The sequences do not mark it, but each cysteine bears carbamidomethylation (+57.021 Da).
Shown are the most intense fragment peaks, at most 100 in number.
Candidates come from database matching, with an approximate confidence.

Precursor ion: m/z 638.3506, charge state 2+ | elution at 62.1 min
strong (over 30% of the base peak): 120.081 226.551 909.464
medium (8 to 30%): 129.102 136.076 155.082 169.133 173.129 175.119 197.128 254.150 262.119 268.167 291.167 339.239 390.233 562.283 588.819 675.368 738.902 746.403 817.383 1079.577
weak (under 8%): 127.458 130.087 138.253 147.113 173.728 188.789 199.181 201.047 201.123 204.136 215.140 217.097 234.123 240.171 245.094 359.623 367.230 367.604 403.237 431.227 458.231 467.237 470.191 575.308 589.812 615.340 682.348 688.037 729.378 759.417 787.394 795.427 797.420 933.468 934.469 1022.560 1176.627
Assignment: VPGIYALGDVSGK
Match confidence: confident
Mods: none | Formula: C58H94N14O18 | Precursor mass error: -0.3 ppm | Bond coverage: 11 of 12 | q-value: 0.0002 | Order taken from the database: G8-D9
Ion assignments: 147.113: y1 | 204.136: y2 | 291.167: y3 | 390.233: y4 | 562.283: y6 | 675.368: y7 | 746.403: y8 | 909.464: y9 | 1022.560: y10 | 1079.577: y11 | 1176.627: y12 | 588.819: y12(2+) | 197.128: b2 | 254.150: b3 | 367.230: b4 | 129.102: y1-18 | 130.087: y1-17 | 729.378: y8-17 | 169.133: a2 | 339.239: a4 | 268.167: PGI internal | 431.227: PGIY internal | 136.076: immonium Y

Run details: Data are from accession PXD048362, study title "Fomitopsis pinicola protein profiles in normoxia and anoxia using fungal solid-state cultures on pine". The biological material was derived from Fomitopsis pinicola. Shotgun proteomics compared the brown-rot fungus Fomitopsis pinicola grown in solid-state culture on pine wood under normoxia (air) and anoxia (nitrogen). The aim was to characterise the molecular changes, including wood-degrading enzymes, induced by each atmosphere. The protease used was trypsin. Spectra from Orbitrap Exploris 480.